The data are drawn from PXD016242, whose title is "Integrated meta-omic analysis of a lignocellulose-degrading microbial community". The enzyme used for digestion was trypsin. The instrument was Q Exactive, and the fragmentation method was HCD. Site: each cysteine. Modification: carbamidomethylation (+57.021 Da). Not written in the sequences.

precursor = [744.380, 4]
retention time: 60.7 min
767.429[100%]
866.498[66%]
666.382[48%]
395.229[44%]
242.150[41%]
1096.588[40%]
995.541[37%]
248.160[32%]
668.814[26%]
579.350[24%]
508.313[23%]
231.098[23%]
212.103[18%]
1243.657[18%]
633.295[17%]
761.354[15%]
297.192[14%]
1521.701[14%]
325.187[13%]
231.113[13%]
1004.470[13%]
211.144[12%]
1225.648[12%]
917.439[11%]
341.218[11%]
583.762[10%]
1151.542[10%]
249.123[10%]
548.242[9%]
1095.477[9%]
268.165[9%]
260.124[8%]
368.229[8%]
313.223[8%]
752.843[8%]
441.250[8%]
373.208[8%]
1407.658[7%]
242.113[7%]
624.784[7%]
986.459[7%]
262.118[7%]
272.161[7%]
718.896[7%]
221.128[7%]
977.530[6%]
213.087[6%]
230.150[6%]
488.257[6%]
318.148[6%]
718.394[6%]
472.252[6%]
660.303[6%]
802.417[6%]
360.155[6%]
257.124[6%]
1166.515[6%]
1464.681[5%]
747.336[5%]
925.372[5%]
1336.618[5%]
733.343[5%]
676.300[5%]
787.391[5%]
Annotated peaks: y2 at 248.160 | y3 at 395.229 | y4 at 508.313 | y5 at 579.350 | y6 at 666.382 | y7 at 767.429 | y8 at 866.498 | y9 at 995.541 | y10 at 1096.588 | y11 at 1243.657 | b3 at 242.150 | b4 at 341.218 | b5 at 488.257 | b8 at 802.417 | b9 at 917.439 | b10 at 1004.470 | b11 at 1151.542 | b12++ at 633.295 | b13 at 1336.618 | b13++ at 668.814 | b14 at 1407.658 | b15 at 1464.681 | b16 at 1521.701 | b16++ at 761.354 | y2-H2O at 230.150 | y9-H2O at 977.530 | y11-H2O at 1225.648 | y13-H2O++ at 718.394 | b10-H2O at 986.459 | b12-NH3++ at 624.784 | b13-NH3++ at 660.303 | b16-NH3++ at 752.843 | a4 at 313.223 | internal PL at 211.144 | internal GGP at 212.103 | internal TE-H2O at 213.087 | internal FT-CO at 221.128 | internal TE at 231.098 | internal FT-H2O at 231.113 | internal TSA-H2O at 242.113 | internal FT at 249.123 | internal NAA at 257.124 | internal TSA at 260.124 | internal FN at 262.118 | internal GPL at 268.165 | internal SAL at 272.161 | internal AVM[+15.9949] at 318.148 | internal GGPL at 325.187 | internal TSAL at 373.208 | y13-H2O++ 13C at 718.896
ID: AVAVM[+15.9949]DKADSFNAAGGPLFTEVTSALFTK
Conf.: 0.99
Mods: oxidation on M5; Explained intensity: 89%; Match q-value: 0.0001; Observed mass: 2973.491 Da; Order not shown by the fragments: A1-A3, D6-A8, P17-L18, T28-K29